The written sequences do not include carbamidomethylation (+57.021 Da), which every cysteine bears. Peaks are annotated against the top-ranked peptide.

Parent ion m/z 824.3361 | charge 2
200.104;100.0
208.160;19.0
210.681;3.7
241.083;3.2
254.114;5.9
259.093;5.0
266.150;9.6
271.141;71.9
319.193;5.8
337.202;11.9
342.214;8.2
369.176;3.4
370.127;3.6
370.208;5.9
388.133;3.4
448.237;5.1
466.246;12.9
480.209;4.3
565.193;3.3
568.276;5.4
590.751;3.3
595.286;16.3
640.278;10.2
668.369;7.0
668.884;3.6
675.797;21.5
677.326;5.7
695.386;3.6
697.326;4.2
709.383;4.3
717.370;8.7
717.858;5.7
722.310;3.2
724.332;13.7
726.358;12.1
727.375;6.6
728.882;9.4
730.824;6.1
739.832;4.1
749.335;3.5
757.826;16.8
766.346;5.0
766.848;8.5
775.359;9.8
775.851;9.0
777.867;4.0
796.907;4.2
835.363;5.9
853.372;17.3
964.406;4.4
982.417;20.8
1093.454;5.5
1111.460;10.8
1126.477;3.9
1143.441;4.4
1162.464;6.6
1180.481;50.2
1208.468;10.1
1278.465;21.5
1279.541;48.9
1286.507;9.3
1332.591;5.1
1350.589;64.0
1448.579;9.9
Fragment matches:
b2: 200.104
y2: 208.160
EE-18 internal: 241.083
b3-17: 254.114
EE internal: 259.093
b3: 271.141
y3-18: 319.193
y3: 337.202
a4: 342.214
EEE-18 internal: 370.127
b4: 370.208
EEE internal: 388.133
y4-18: 448.237
y4: 466.246
b6-98: 568.276
y10-98^2: 590.751
y5: 595.286
y11-98^2: 640.278
y12-98^2: 675.797
y6: 724.332
y13-98^2: 739.832
y7-18: 835.363
y7: 853.372
y8-18: 964.406
y8: 982.417
y9-18: 1093.454
y9: 1111.460
y10-98: 1180.481
y10: 1278.465
y11-98: 1279.541
y12-98: 1350.589
Matches:
1. AQAVS[Phospho]EEEEEEEGK[Label:2H(4)] | confident, 99%
Elemental formula: C62H95[2H]4N16O34P
Matched intensity: 73%
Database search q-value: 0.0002
Residues the ladder does not order: A1-Q2, G13-K14

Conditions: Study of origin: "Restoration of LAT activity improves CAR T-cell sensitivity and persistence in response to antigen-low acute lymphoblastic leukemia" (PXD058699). Organism: Homo sapiens. Conditions of this sample: strain: Jurkat (CD22BBz CAR clone) co-incubated with NALM6; material: cells; time: 15 min co-incubation; extract: phosphopeptides (TiO2 and Fe-NTA enrichment); fraction: high pH fraction 11. The protease used was trypsin. Fragmentation: HCD; instrument: Q Exactive HF-X.